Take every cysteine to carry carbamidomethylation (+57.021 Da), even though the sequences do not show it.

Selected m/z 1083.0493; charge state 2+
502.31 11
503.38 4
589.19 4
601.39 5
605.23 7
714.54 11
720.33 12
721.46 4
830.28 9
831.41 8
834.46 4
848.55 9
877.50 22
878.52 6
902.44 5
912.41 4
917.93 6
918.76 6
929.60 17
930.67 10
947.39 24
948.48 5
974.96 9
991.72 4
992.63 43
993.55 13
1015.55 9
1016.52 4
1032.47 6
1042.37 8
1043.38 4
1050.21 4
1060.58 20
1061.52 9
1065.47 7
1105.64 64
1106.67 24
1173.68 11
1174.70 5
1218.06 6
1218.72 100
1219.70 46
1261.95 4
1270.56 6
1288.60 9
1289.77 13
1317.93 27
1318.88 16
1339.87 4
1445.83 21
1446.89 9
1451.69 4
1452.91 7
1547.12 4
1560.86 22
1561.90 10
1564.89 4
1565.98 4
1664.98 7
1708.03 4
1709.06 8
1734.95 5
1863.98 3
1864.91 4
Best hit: LGGDDFDQVIIDYLVAEFK(+8.01)
Probability: 99%
Next best: none close
Modified residues: a heavy SILAC label on K19
Molecular formula: C94[13C]6H149N19[15N]2O32
Calculated mass: 2164.0820 Da
Precursor mass error: +1.0 ppm
Share of listed intensity explained: 81%
Backbone bonds with an ion: 13 of 18
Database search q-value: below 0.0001
Source protein: Chaperone protein DnaK (dnaK, A6QHC3)
Measured neutral mass: 2164.084 Da
Order not shown by the fragments: L1-D5, F18-K19
Marked peaks: y4 = 502.31 | y4 iso1 = 503.38 | y5 = 601.39 | b6 = 605.23 | y6 = 714.54 | b7 = 720.33 | b7 iso1 = 721.46 | b8-H2O = 830.28 | b8 = 848.55 | y7 = 877.50 | y7 iso1 = 878.52 | b9 = 947.39 | b9 iso1 = 948.48 | y8 = 992.63 | y8 iso1 = 993.55 | a10 = 1032.47 | b10-H2O = 1042.37 | b10-H2O iso1 = 1043.38 | b10 = 1060.58 | b10 iso1 = 1061.52 | y9 = 1105.64 | y9 iso1 = 1106.67 | b11 = 1173.68 | b11 iso1 = 1174.70 | y10 = 1218.72 | y10 iso1 = 1219.70 | b12-H2O = 1270.56 | b12 = 1288.60 | y11 = 1317.93 | y11 iso1 = 1318.88 | y12 = 1445.83 | y12 iso1 = 1446.89 | b13 = 1451.69 | y13 = 1560.86 | y13 iso1 = 1561.90 | b14 = 1564.89 | b14 iso1 = 1565.98 | y14 = 1708.03 | b16 = 1734.95 | b17 = 1863.98 | b17 iso1 = 1864.91

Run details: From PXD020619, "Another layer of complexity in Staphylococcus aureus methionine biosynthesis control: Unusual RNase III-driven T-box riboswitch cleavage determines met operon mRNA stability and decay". The biological material was derived from Staphylococcus aureus subsp. aureus str. Newman. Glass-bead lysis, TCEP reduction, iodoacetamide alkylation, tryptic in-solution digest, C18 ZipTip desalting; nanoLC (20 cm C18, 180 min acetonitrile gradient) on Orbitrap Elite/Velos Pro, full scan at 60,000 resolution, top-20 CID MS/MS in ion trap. The digesting enzyme was trypsin. MS2 fragmentation method: CID. Fragment m/z values are accurate only to about 0.5.